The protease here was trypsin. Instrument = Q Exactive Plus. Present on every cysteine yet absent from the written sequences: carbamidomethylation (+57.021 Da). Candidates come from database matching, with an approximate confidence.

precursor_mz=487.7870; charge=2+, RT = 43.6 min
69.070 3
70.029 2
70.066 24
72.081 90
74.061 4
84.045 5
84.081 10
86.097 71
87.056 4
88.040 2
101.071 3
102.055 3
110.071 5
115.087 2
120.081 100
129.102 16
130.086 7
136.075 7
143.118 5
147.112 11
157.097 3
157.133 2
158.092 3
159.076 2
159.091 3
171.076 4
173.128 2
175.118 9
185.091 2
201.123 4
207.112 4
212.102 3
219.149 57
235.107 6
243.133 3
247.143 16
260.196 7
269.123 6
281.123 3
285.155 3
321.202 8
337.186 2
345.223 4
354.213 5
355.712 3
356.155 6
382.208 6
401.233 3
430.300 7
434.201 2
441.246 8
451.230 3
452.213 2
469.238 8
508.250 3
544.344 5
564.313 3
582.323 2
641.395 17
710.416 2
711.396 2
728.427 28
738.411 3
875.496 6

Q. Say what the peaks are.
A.
  147.112 y1 +K
  260.196 y2 +L
  430.300 y4 +GL
  544.344 y5 +N
  641.395 y6 +P
  321.202 y6++
  728.427 y7 +S
  875.496 y8 +F
  247.143 b2 +VF
  129.102 y1-H2O
  130.086 y1-NH3
  710.416 y7-H2O
  711.396 y7-NH3
  355.712 y7-H2O++
  219.149 a2
  157.097 SP-CO internal
  185.091 SP internal
  207.112 FS-CO internal
  212.102 PN internal
  235.107 FS internal
  269.123 PNG internal
  285.155 NGL internal
  356.155 SPNG internal
  382.208 PNGL internal
  70.066 immonium P
  72.081 immonium V
  84.081 immonium K-NH3
  86.097 immonium L/I
  87.056 immonium N
  120.081 immonium F

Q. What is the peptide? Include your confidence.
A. VFSPNGLLK - firm

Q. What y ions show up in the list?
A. y1, y2, y4, y5, y6, y7 and y8.

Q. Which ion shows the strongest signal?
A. The signal at m/z 120.081 is annotated immonium F: the immonium ion of phenylalanine.